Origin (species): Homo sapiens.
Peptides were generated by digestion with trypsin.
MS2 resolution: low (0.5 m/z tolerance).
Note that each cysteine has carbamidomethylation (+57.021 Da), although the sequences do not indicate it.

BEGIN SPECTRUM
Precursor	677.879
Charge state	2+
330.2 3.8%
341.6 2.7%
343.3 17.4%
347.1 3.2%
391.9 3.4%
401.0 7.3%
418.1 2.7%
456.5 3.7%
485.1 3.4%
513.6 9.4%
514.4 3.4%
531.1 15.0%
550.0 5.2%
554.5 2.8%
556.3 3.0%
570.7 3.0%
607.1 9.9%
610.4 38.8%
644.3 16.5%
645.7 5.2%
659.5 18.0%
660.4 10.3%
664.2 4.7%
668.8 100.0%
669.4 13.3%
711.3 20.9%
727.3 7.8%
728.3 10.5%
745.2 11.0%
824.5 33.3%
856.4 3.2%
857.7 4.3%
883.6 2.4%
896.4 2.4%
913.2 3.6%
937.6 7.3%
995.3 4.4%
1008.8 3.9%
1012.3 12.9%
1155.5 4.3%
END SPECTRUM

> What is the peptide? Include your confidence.
QAM[Oxidation]AILTPAVPAR (confidence 0.99)

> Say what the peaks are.
330.2 b(3)-17, 343.3 y(3), 347.1 b(3), 401.0 b(4)-17, 418.1 b(4), 531.1 b(5), 610.4 y(6), 644.3 b(6), 668.8 precursor-18(2+), 711.3 y(7), 727.3 b(7)-18, 728.3 b(7)-17, 745.2 b(7), 824.5 y(8), 896.4 b(9)-17, 937.6 y(9), 1012.3 b(10), 1155.5 y(11)

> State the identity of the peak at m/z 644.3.
Identity of m/z 644.3: b(6) - the first 6 residues (QAMAIL), charge 1+.

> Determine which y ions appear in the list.
y3, y6, y7, y8, y9 and y11.

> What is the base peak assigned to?
The signal at m/z 668.8 is annotated precursor-18(2+): the whole peptide after loss of water.

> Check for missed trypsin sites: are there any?
Missed sites: 0.